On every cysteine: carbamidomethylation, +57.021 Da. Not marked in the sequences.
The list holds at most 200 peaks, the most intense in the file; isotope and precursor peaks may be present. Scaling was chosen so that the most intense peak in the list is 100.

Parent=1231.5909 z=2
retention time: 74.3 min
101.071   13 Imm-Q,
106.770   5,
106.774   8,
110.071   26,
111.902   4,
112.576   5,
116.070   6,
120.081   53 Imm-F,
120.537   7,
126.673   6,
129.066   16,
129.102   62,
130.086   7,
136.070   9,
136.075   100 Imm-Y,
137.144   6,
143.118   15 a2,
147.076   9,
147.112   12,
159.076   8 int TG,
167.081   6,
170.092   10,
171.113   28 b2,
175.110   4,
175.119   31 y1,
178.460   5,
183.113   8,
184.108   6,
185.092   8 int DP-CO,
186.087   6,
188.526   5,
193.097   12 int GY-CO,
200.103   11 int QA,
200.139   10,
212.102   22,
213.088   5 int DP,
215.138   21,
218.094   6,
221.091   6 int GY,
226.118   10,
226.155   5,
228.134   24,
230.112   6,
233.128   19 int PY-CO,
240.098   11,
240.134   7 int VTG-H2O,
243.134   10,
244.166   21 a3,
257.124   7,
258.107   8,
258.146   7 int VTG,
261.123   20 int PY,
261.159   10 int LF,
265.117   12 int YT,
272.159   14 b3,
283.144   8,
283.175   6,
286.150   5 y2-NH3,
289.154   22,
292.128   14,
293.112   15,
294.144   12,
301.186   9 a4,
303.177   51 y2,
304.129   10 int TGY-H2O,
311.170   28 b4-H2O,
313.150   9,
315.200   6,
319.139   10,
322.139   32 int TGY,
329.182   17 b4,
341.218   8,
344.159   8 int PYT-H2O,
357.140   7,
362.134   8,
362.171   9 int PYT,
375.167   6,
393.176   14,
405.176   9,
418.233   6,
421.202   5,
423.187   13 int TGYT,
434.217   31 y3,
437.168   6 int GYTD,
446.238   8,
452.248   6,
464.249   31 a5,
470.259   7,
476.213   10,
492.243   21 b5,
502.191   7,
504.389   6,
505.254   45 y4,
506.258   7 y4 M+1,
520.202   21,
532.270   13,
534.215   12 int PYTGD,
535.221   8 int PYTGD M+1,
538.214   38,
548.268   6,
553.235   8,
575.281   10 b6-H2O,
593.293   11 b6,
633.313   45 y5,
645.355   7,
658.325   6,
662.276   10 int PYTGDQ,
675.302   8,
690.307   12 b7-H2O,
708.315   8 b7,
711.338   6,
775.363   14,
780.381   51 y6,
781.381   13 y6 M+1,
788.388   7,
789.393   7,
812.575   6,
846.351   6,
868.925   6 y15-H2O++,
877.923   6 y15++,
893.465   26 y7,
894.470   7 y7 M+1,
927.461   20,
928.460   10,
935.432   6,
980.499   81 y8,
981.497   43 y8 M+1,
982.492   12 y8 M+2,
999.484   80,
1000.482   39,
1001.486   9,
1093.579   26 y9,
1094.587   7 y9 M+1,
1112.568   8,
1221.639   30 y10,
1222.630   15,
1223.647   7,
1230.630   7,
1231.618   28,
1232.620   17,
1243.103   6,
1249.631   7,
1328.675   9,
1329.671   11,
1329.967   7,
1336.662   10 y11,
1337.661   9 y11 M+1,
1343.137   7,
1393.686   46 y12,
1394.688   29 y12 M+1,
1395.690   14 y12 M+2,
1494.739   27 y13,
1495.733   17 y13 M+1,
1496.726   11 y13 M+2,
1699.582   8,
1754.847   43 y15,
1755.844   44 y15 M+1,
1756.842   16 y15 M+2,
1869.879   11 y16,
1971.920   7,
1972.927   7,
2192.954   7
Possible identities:
* AVTGYTDPYTGDQISLFQAMQR | very strong
Modified residues: none; Theoretical neutral mass: 2461.1584 Da; Mass error: +3.6 ppm; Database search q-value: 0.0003; Taxon: Mus musculus; Order not fixed by the main ion series: A1-V2, P8-Y9

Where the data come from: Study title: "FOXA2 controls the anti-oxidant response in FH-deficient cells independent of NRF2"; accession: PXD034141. Origin (species): Mus musculus. Sample details: strain: Fh1-/- clone 1 cell line; material: cells; genotype: Fh1 knockout; time: 48 hours culture; extract: RIME immunoprecipitation, on-bead tryptic digest. The protein sample was treated with trypsin for digestion. Fragment spectra were generated by HCD and measured on Q Exactive HF.